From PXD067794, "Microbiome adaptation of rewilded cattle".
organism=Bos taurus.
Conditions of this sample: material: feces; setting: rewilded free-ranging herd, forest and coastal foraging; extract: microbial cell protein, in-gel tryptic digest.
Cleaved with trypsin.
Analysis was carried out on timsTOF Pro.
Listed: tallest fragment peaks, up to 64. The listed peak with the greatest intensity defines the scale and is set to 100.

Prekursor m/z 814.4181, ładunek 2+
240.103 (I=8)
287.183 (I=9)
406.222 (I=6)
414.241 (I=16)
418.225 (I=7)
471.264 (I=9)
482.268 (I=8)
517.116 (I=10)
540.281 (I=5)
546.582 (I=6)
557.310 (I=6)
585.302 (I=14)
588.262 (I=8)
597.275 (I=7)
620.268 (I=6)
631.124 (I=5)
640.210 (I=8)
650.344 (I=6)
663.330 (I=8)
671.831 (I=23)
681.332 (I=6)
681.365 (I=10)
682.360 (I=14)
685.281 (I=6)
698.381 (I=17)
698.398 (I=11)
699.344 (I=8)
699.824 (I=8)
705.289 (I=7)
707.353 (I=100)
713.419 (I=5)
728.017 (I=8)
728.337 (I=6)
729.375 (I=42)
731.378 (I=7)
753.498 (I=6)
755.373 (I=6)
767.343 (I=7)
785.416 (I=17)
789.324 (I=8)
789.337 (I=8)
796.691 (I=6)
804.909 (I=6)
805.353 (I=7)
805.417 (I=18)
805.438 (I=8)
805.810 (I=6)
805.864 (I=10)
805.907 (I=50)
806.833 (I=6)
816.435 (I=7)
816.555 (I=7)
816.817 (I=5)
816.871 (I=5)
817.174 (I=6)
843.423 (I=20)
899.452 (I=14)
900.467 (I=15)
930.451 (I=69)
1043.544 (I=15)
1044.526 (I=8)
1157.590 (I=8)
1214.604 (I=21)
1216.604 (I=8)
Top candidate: TIAQGNLSNPDVQ[Deamidated]AAK
Confidence: 95%
Modifications: deamidation on Q13; Precursor mass error: +0.2 ppm; Backbone bonds with an ion: 9 of 15; Stretches of unproven order: T1-I2, P10-V12, Q13-K16
Marked peaks: 414.241 (b_4), 418.225 (y_4), 471.264 (b_5), 585.302 (b_6), 663.330 (y_13-NH3^2+), 671.831 (y_13^2+), 681.365 (b_7-NH3), 698.381 (b_7), 707.353 (y_14^2+), 729.375 (y_7), 755.373 (y_15-NH3^2+), 785.416 (b_8), 805.417 (precursor-H2O^2+), 805.907 (precursor-NH3^2+), 843.423 (y_8), 899.452 (b_9), 930.451 (y_9), 1043.544 (y_10), 1157.590 (y_11), 1214.604 (y_12)